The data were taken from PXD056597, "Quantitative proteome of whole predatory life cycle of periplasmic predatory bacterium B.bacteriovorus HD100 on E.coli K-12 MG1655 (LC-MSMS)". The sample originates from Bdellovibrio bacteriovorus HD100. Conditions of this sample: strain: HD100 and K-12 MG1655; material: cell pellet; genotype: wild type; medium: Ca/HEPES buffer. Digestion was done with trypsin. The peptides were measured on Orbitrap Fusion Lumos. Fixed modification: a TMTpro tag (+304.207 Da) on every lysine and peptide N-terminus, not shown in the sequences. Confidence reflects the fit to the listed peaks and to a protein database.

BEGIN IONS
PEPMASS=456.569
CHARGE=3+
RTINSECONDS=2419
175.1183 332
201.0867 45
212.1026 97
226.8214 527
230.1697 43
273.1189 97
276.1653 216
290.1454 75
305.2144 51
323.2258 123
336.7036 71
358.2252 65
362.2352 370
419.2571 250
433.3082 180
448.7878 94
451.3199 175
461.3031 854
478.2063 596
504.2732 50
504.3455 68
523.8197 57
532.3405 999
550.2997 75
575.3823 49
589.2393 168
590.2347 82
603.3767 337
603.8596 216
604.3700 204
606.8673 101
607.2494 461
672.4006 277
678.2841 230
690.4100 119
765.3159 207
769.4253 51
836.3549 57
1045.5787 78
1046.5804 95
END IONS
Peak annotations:
* 175.1183 = y1
* 201.0867 = int AE
* 273.1189 = y2-NH3
* 290.1454 = y2
* 305.2144 = tag ion
* 362.2352 = b1
* 433.3082 = a2
* 461.3031 = b2
* 478.2063 = y4
* 504.3455 = a3
* 532.3405 = b3
* 575.3823 = a4
* 589.2393 = y5-H2O
* 603.3767 = b4
* 607.2494 = y5
* 672.4006 = b5-H2O
* 678.2841 = y6
* 690.4100 = b5
* 765.3159 = y7
* 836.3549 = y8
Assignment: GVAASAEGMDR
Match probability: 0.99
Not ruled out: none in contention
Mods: only the fixed ones
Elemental formula: C49[13C]7H95N15[15N]2O20S
Calculated monoisotopic mass: 1366.6836 Da
Matched intensity: 68%
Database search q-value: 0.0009
From protein: Uridylate kinase (pyrH, Q6MGY5)
Residues: 60-70
Taxon: Bdellovibrio bacteriovorus
Observed mass: 1366.685 Da